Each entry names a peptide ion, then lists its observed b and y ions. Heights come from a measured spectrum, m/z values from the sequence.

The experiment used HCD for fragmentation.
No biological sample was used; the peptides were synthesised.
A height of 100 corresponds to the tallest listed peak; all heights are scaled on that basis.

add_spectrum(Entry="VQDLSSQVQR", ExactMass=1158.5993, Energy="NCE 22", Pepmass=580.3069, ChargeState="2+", data={175.119: (10, "y1"), 228.134: (79, "b2"), 303.178: (11, "y2"), 343.161: (38, "b3"), 402.246: (8, "y3"), 456.245: (17, "b4"), 530.305: (7, "y4"), 530.773: (25, "y9++"), 543.277: (6, "b5"), 617.337: (23, "y5"), 630.309: (1, "b6"), 704.369: (53, "y6"), 758.368: (3, "b7"), 817.453: (19, "y7"), 857.436: (3, "b8"), 932.480: (100, "y8"), 985.495: (3, "b9"), 1060.538: (2, "y9")})

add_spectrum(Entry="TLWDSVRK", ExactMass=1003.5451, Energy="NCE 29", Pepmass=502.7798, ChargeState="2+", data={147.113: (1, "y1"), 215.139: (22, "b2"), 303.214: (1, "y2"), 395.714: (37, "y6++"), 401.218: (1, "b3"), 402.282: (2, "y3"), 452.256: (10, "y7++"), 489.314: (19, "y4"), 604.341: (33, "y5"), 790.421: (100, "y6"), 858.447: (1, "b7"), 903.505: (2, "y7")})

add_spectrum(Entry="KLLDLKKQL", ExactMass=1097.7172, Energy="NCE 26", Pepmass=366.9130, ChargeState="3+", data={132.102: (9, "y1"), 242.186: (5, "b2"), 258.679: (8, "y4++"), 260.160: (3, "y2"), 315.221: (100, "y5++"), 355.270: (3, "b3"), 372.734: (4, "y6++"), 388.255: (12, "y3"), 420.289: (3, "b7++"), 429.276: (17, "y7++"), 470.297: (32, "b4"), 484.319: (3, "b8++"), 485.818: (26, "y8++"), 516.350: (30, "y4"), 583.381: (2, "b5"), 629.434: (3, "y5"), 711.476: (3, "b6"), 744.461: (14, "y6"), 857.545: (6, "y7")})

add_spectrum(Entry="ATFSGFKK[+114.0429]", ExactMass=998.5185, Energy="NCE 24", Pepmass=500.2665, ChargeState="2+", data={173.092: (40, "b2"), 261.156: (8, "y1"), 320.160: (2, "b3"), 389.251: (8, "y2"), 407.193: (10, "b4"), 414.224: (57, "y6++"), 464.214: (2, "b5"), 464.748: (16, "y7++"), 536.319: (16, "y3"), 593.341: (58, "y4"), 611.282: (1, "b6"), 680.373: (100, "y5"), 739.377: (2, "b7"), 827.441: (86, "y6"), 928.489: (3, "y7")})

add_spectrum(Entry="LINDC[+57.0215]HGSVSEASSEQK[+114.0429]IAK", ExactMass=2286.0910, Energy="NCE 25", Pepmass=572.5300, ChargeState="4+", data={147.113: (7, "y1"), 218.150: (7, "y2"), 227.175: (18, "b2"), 331.234: (2, "y3"), 351.219: (2, "y5++"), 456.245: (2, "b4"), 459.256: (4, "y7++"), 502.772: (4, "y8++"), 538.291: (4, "y9++"), 606.769: (4, "b11++"), 611.292: (5, "y16+++"), 642.288: (3, "b12++"), 646.328: (2, "y11++"), 649.634: (7, "y17+++"), 652.962: (3, "b17+++"), 687.648: (100, "y18+++"), 701.430: (6, "y5"), 725.343: (23, "y19+++"), 830.473: (4, "y6"), 917.505: (7, "y7"), 978.939: (3, "b17++"), 1004.537: (6, "y8")})

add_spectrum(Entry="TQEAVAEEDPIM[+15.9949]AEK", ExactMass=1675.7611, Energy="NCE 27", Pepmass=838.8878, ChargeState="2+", data={147.113: (4, "y1"), 230.114: (57, "b2"), 276.155: (4, "y2"), 347.193: (8, "y3"), 359.156: (34, "b3"), 430.193: (53, "b4"), 494.228: (12, "y4"), 529.262: (26, "b5"), 600.299: (9, "b6"), 607.312: (1, "y5"), 704.365: (41, "y6"), 724.335: (1, "y13++"), 729.341: (6, "b7"), 788.364: (2, "y14++"), 819.392: (18, "y7"), 858.384: (3, "b8"), 948.434: (25, "y8"), 973.411: (3, "b9"), 1077.477: (37, "y9"), 1148.514: (100, "y10"), 1247.582: (31, "y11"), 1318.620: (21, "y12"), 1447.662: (22, "y13")})

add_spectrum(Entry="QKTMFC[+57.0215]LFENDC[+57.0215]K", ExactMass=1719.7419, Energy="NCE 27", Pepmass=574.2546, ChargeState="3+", data={147.113: (4, "y1"), 257.161: (1, "b2"), 307.143: (24, "y2"), 318.662: (1, "b5++"), 398.678: (9, "b6++"), 406.666: (21, "y6++"), 422.170: (6, "y3"), 455.220: (6, "b7++"), 463.208: (4, "y7++"), 536.213: (31, "y4"), 543.223: (4, "y8++"), 636.317: (8, "b5"), 665.256: (68, "y5"), 796.348: (13, "b6"), 796.849: (2, "y12++"), 812.324: (100, "y6"), 909.432: (12, "b7"), 925.408: (33, "y7"), 1085.439: (6, "y8")})

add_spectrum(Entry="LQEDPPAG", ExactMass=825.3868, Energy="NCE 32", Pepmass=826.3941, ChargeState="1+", data={242.150: (8, "b2"), 244.129: (18, "y3"), 341.182: (100, "y4"), 371.193: (1, "b3"), 456.209: (4, "y5"), 486.219: (3, "b4"), 583.272: (2, "b5"), 751.362: (4, "b7")})

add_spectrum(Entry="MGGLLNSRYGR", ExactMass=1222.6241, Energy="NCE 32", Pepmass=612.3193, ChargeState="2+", data={175.119: (69, "y1"), 189.069: (32, "b2"), 232.140: (19, "y2"), 246.091: (100, "b3"), 319.672: (5, "y5++"), 359.175: (49, "b4"), 376.694: (8, "y6++"), 395.204: (38, "y3"), 433.236: (15, "y7++"), 472.259: (10, "b5"), 489.778: (11, "y8++"), 518.288: (25, "y9++"), 546.799: (33, "y10++"), 551.305: (4, "y4"), 586.302: (4, "b6"), 638.337: (10, "y5"), 673.334: (2, "b7"), 752.380: (19, "y6"), 829.435: (16, "b8"), 865.464: (14, "y7"), 992.498: (3, "b9"), 1049.520: (24, "b10"), 1092.591: (7, "y10")})

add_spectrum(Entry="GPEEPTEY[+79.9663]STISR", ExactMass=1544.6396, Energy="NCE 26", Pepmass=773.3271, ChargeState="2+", data={155.081: (11, "b2"), 175.119: (4, "y1"), 262.151: (9, "y2"), 284.124: (24, "b3"), 413.167: (36, "b4"), 563.315: (7, "y5"), 567.247: (31, "y9++"), 806.344: (7, "y6"), 935.387: (7, "y7"), 1036.435: (12, "y8"), 1133.487: (100, "y9"), 1262.530: (6, "y10")})

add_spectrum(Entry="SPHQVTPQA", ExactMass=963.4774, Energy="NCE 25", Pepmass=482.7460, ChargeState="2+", data={218.114: (6, "y2"), 315.166: (67, "y3"), 325.666: (10, "b6++"), 374.193: (13, "b7++"), 416.214: (16, "y4"), 438.222: (31, "b8++"), 450.210: (4, "b4"), 549.278: (19, "b5"), 650.326: (100, "b6"), 747.378: (9, "b7"), 875.437: (6, "b8")})

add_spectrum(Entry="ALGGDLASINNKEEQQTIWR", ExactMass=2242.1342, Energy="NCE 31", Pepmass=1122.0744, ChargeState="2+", data={175.119: (42, "y1"), 185.128: (21, "b2"), 361.198: (58, "y2"), 414.198: (68, "b5"), 474.282: (26, "y3"), 527.282: (32, "b6"), 575.330: (32, "y4"), 598.320: (26, "b7"), 685.352: (21, "b8"), 703.389: (26, "y5"), 723.360: (11, "y11++"), 779.902: (5, "y12++"), 823.418: (37, "y13++"), 831.447: (47, "y6"), 858.937: (32, "y14++"), 912.479: (5, "b10"), 915.479: (53, "y15++"), 960.490: (53, "y7"), 972.992: (11, "y16++"), 1001.503: (11, "y17++"), 1030.014: (42, "y18++"), 1086.556: (11, "y19++"), 1089.532: (74, "y8"), 1217.627: (32, "y9"), 1283.659: (11, "b13"), 1331.670: (37, "y10"), 1412.702: (11, "b14"), 1445.713: (100, "y11"), 1558.797: (32, "y12"), 1645.829: (63, "y13"), 1716.866: (26, "y14")})

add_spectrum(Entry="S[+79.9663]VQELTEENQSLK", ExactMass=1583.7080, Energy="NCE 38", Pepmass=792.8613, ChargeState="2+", data={147.113: (23, "y1"), 260.197: (13, "y2"), 347.229: (30, "y3"), 395.133: (13, "b3"), 475.287: (12, "y4"), 589.330: (37, "y5"), 718.373: (32, "y6"), 847.416: (42, "y7"), 948.463: (100, "y8"), 1061.547: (51, "y9"), 1190.590: (36, "y10")})